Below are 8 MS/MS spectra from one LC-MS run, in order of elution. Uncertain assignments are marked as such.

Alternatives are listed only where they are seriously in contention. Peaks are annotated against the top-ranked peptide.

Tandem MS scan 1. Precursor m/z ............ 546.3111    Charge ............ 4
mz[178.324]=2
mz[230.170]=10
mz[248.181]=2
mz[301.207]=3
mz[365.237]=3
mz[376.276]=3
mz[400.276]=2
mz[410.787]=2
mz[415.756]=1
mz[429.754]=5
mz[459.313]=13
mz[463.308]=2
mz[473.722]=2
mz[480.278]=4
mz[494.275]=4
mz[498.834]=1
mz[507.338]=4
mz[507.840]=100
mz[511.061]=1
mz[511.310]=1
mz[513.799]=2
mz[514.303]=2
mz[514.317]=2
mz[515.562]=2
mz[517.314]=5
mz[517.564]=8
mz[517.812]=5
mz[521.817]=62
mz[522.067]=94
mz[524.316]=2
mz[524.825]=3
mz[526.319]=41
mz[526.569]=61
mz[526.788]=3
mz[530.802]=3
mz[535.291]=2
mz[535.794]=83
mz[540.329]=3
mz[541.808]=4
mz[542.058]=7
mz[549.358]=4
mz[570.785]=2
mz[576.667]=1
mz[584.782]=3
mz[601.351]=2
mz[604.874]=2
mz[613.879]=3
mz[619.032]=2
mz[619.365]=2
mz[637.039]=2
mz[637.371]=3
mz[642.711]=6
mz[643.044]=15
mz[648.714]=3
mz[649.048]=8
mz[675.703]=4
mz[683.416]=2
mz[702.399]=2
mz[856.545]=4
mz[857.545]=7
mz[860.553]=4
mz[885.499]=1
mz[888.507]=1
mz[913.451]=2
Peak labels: 507.840 [y5²⁺] | 522.067 [prec-H3PO4⁴⁺ iso1] | 535.794 [b8-H3PO4²⁺] | 521.817 [prec-H3PO4⁴⁺] | 459.313 [y4²⁺] | 230.170 [whole tag] | 542.058 [prec-NH3⁴⁺] | 429.754 [b6²⁺] | 541.808 [prec-H2O⁴⁺] | 549.358 [y6-H3PO4²⁺] | 494.275 [b7²⁺] | 376.276 [y1] | 584.782 [b8²⁺] | 613.879 [y7-H3PO4²⁺] | 301.207 [b1] | 400.276 [b2] | 514.317 [b3] | 601.351 [b4] | 463.308 [y2] | 702.399 [b5] | 410.787 [y3²⁺] | 498.834 [y5-H2O²⁺]
Ranked matches:
1. (tmt)-AVNSTRET(ph)PPK(tmt)SK(tmt) | 99%

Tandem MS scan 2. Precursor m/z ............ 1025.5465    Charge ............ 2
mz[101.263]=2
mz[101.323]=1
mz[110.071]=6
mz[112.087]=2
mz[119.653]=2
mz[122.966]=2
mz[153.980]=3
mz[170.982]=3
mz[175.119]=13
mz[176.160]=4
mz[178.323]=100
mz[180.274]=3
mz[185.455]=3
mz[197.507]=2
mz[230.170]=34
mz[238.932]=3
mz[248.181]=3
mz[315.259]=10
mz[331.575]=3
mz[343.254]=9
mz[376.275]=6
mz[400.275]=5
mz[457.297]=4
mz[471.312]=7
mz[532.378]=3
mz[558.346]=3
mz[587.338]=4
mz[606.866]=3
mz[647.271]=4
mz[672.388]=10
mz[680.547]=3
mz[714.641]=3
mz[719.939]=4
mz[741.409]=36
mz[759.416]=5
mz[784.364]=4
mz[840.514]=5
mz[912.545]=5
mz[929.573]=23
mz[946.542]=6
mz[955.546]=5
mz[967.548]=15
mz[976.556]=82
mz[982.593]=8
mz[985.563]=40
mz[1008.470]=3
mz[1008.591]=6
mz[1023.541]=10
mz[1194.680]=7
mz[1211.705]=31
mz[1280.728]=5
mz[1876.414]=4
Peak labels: 976.556 [prec-H3PO4²⁺] | 741.409 [b6-H3PO4] | 230.170 [whole tag] | 1211.705 [y9] | 929.573 [y6] | 175.119 [y1] | 315.259 [a1] | 672.388 [b5] | 1023.541 [b9-H3PO4] | 343.254 [b1] | 471.312 [b3] | 1194.680 [y9-NH3] | 912.545 [y6-NH3] | 400.275 [b2] | 1280.728 [y10-H3PO4] | 558.346 [b4] | 532.378 [y2] | 112.087 [immonium R-NH3]
Ranked matches:
1. (tmt)-LGASNS(ph)PGQPNSVK(tmt)R | 99%

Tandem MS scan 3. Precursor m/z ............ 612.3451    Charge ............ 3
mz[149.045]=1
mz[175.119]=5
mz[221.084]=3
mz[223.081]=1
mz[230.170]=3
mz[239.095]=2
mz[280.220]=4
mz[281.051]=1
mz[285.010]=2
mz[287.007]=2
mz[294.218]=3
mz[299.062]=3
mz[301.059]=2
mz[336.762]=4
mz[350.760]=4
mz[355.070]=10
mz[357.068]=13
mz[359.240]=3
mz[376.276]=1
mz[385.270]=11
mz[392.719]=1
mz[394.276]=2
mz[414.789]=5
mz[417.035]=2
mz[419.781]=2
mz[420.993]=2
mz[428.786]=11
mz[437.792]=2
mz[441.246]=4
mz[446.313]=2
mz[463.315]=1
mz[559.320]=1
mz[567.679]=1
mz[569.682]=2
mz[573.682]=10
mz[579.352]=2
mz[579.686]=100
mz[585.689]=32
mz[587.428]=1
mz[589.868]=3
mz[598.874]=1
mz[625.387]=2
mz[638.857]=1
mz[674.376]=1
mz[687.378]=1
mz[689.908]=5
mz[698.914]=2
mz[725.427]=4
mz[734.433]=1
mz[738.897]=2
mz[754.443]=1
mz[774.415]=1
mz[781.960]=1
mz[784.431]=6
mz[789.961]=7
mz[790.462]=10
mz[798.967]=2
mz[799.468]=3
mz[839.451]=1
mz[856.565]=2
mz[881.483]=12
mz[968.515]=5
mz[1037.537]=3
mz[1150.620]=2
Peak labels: 579.686 [prec-H3PO4³⁺] | 881.483 [y8] | 428.786 [b4-H3PO4²⁺] | 385.270 [b3-H3PO4²⁺] | 784.431 [y7] | 689.908 [b9-H3PO4²⁺] | 968.515 [y9] | 175.119 [y1] | 725.427 [b10-H3PO4²⁺] | 441.246 [y8²⁺] | 350.760 [b2²⁺] | 230.170 [whole tag] | 359.240 [y3] | 589.868 [b7-H3PO4²⁺] | 294.218 [b1²⁺] | 1037.537 [y10-H3PO4] | 625.387 [b8-H3PO4²⁺] | 856.565 [b4-H3PO4] | 738.897 [b9²⁺] | 1150.620 [y11-H3PO4] | 559.320 [y5] | 774.415 [b10²⁺] | 638.857 [b7²⁺] | 587.428 [b1] | 674.376 [b8²⁺] | 392.719 [y7²⁺] | 687.378 [y6]
Ranked matches:
1. (tmt)-K(tmt)LS(ph)SPPQAEAIR | 80%
2. (tmt)-K(tmt)LSS(ph)PPQAEAIR | 20%

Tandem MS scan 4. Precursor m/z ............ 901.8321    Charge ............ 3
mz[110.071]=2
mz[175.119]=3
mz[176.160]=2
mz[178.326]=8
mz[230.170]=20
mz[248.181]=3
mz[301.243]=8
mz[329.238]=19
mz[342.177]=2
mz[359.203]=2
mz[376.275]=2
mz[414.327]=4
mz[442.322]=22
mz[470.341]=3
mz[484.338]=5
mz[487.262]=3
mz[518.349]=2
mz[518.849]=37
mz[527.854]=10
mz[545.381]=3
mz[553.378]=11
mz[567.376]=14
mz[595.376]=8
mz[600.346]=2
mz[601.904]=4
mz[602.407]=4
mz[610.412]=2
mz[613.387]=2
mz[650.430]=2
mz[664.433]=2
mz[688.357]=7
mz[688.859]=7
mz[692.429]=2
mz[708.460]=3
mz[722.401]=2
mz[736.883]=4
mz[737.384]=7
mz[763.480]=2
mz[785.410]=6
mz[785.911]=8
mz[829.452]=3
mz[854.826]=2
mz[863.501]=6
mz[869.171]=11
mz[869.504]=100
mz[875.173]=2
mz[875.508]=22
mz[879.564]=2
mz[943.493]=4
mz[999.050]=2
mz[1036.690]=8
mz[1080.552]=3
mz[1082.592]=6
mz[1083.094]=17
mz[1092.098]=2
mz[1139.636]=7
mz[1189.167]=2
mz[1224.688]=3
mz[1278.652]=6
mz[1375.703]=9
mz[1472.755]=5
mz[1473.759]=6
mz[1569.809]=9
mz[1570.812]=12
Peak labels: 518.849 [b6-H3PO4²⁺] | 442.322 [b2] | 230.170 [whole tag] | 329.238 [b1] | 567.376 [b7-H3PO4²⁺] | 1570.812 [y15 iso1] | 869.171 [prec-H3PO4³⁺] | 1569.809 [y15] | 1375.703 [y13] | 785.911 [y15²⁺ iso1] | 1036.690 [b6-H3PO4] | 301.243 [a1] | 688.859 [y13²⁺ iso1] | 737.384 [y14²⁺ iso1] | 688.357 [y13²⁺] | 1082.592 [y19-H3PO4²⁺] | 785.410 [y15²⁺] | 1278.652 [y12] | 1473.759 [y14 iso1] | 1472.755 [y14] | 484.338 [b5²⁺] | 736.883 [y14²⁺] | 943.493 [y9] | 414.327 [a2] | 1080.552 [y10] | 487.262 [y5] | 829.452 [y8] | 175.119 [y1] | 359.203 [y3] | 610.412 [b4] | 342.177 [y3-NH3] | 600.346 [y6] | 664.433 [b9-H3PO4²⁺] | 110.071 [immonium H] | 763.480 [b11-H3PO4²⁺]
Ranked matches:
1. (tmt)-VIPAK(tmt)S(ph)PPPPTHNTQLGAPSR | 99%

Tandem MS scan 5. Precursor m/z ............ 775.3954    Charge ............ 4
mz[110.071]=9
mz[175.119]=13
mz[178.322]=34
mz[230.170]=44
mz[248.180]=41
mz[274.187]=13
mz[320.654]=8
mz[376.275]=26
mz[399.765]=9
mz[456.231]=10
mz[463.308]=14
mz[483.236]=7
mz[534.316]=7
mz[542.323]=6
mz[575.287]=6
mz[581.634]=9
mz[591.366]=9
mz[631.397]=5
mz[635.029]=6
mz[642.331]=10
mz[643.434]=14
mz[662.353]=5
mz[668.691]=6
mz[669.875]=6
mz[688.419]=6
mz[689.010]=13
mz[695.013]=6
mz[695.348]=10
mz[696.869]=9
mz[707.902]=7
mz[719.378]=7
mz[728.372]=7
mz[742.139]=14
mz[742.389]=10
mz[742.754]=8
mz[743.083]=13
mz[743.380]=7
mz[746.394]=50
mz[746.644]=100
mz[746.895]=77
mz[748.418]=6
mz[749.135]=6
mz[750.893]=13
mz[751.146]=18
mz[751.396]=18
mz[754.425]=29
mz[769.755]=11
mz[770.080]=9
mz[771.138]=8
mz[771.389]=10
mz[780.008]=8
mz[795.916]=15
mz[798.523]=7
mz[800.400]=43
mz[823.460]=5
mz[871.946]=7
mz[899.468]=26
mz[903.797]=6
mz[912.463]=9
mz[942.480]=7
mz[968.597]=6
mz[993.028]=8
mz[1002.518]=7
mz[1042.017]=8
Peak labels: 230.170 [whole tag] | 800.400 [y8] | 899.468 [y9] | 175.119 [y1] | 642.331 [y6] | 456.231 [y4] | 771.389 [prec-NH3⁴⁺ iso1] | 581.634 [b11³⁺] | 110.071 [immonium H] | 771.138 [prec-NH3⁴⁺] | 1042.017 [b15-H2O²⁺] | 320.654 [b3²⁺] | 719.378 [b8²⁺] | 871.946 [b11²⁺] | 483.236 [b6²⁺] | 743.380 [y7] | 542.323 [b3-H3PO4]
Ranked matches:
1. (tmt)-SRS(ph)PLDK(tmt)DAYAPSSSVVGTSVGSHR | 65%
2. (tmt)-S(ph)RSPLDK(tmt)DAYAPSSSVVGTSVGSHR | 25%

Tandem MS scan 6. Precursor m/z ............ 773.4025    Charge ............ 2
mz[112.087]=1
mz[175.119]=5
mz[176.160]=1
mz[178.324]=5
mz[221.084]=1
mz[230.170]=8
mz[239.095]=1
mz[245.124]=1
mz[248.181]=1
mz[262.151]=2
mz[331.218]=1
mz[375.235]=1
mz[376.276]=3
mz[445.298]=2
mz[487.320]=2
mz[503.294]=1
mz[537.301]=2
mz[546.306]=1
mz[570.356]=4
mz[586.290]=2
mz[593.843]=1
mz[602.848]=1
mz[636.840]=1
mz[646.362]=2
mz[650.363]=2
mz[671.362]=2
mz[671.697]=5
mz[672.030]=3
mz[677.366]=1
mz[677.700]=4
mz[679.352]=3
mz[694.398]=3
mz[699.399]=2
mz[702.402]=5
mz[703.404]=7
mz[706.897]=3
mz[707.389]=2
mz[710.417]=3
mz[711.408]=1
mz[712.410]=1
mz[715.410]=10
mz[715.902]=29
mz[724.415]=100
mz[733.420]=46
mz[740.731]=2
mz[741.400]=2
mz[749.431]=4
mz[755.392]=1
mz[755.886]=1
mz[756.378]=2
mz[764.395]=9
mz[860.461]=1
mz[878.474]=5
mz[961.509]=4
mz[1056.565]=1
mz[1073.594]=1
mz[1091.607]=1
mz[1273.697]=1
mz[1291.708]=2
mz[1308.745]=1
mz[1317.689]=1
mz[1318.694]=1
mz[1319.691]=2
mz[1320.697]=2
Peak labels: 724.415 [prec-H3PO4²⁺] | 764.395 [prec-H2O²⁺] | 230.170 [whole tag] | 878.474 [y7] | 175.119 [y1] | 570.356 [b3-H3PO4] | 961.509 [y8-H3PO4] | 749.431 [y6] | 537.301 [b7-H3PO4²⁺] | 650.363 [y5] | 262.151 [y2] | 699.399 [b4-H3PO4] | 487.320 [b2] | 586.290 [b7²⁺] | 860.461 [y7-H2O] | 1073.594 [b7-H3PO4] | 503.294 [y4] | 245.124 [y2-NH3] | 375.235 [y3] | 593.843 [b8-H3PO4²⁺] | 112.087 [immonium R-NH3] | 331.218 [b1]
Ranked matches:
1. (tmt)-TRT(ph)EVFQISR | 99%

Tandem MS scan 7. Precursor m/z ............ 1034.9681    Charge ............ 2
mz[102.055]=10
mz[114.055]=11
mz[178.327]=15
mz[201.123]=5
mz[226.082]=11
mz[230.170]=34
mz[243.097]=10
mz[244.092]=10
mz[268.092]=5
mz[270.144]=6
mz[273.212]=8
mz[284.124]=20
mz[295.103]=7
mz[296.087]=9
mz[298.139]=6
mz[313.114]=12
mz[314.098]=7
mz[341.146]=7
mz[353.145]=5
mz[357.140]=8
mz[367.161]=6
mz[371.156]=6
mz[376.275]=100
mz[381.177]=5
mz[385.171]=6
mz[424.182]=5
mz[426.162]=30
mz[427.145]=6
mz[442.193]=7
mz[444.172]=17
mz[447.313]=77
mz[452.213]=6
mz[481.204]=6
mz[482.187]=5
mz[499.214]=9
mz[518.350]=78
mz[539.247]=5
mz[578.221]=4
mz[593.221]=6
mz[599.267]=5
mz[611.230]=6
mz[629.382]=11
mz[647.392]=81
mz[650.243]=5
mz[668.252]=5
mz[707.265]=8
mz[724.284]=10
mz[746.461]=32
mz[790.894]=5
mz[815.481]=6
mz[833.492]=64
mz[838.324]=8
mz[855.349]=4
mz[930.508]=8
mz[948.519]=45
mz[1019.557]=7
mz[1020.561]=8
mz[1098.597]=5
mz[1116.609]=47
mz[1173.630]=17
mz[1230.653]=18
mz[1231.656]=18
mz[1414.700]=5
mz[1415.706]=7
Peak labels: 376.275 [y1] | 647.392 [y4] | 518.350 [y3] | 447.313 [y2] | 833.492 [y6] | 1116.609 [y9] | 948.519 [y7] | 230.170 [whole tag] | 746.461 [y5] | 426.162 [b4-H2O] | 284.124 [int. PAD] | 1231.656 [y11 iso1] | 1230.653 [y11] | 444.172 [b4] | 1173.630 [y10] | 629.382 [y4-H2O] | 114.055 [b1] | 226.082 [int. EN-H2O] | 102.055 [immonium E] | 244.092 [int. EN] | 243.097 [b2] | 1020.561 [y8 iso1] | 930.508 [y7-H2O] | 357.140 [b3] | 341.146 [int. GPAD] | 1019.557 [y8] | 1415.706 [y13-H3PO4 iso1] | 427.145 [b4-NH3] | 815.481 [y6-H2O] | 371.156 [int. PADS] | 1098.597 [y9-H2O] | 1414.700 [y13-H3PO4] | 599.267 [int. PADSVE] | 201.123 [int. SL] | 539.247 [b5-H2O] | 855.349 [b9-H3PO4]
Ranked matches:
1. (ac)-AENSLS(ph)DGGPADSVEAAK(tmt) | 98%

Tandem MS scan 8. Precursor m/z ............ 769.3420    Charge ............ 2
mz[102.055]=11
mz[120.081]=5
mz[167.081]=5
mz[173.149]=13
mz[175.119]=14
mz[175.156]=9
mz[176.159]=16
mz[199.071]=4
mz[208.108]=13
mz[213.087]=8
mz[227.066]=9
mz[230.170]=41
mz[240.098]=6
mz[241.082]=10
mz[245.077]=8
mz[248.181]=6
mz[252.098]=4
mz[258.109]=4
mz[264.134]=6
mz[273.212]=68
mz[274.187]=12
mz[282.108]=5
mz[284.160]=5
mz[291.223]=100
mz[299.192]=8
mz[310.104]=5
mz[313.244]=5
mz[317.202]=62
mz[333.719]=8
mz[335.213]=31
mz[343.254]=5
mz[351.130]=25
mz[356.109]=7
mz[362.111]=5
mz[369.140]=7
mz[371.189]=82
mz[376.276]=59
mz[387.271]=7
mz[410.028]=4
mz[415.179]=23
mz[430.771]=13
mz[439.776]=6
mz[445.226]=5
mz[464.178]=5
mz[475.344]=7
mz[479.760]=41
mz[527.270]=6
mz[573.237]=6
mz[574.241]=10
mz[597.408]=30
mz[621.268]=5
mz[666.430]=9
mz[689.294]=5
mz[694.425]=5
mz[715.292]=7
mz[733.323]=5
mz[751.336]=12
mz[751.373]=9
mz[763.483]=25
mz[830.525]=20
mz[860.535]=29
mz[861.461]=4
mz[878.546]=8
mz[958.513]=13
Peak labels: 479.760 [y8²⁺] | 597.408 [y5] | 860.535 [y8-H3PO4] | 763.483 [y7-H3PO4] | 175.119 [y1] | 958.513 [y8] | 430.771 [y8-H3PO4²⁺] | 274.187 [y2] | 666.430 [y6-H3PO4] | 333.719 [y6-H3PO4²⁺] | 387.271 [y3] | 362.111 [int. PPS(ph)] | 861.461 [y7]
Ranked matches:
1. (ac)-ASS(ph)PDPPS(ph)PLLVR | 70%
2. (ac)-AS(ph)SPDPPS(ph)PLLVR | 30%

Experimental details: The sample is from Mus musculus. Sample details: strain: C57BL/6J; material: quadriceps muscle; extract: TiO2 phosphopeptide enrichment (acetyl-lysine flow-through); sex: male; mixed groups: young, aged, aged + Corylin, pooled reference. The peptides result from digestion with trypsin. The peptides were measured on Orbitrap Fusion Lumos.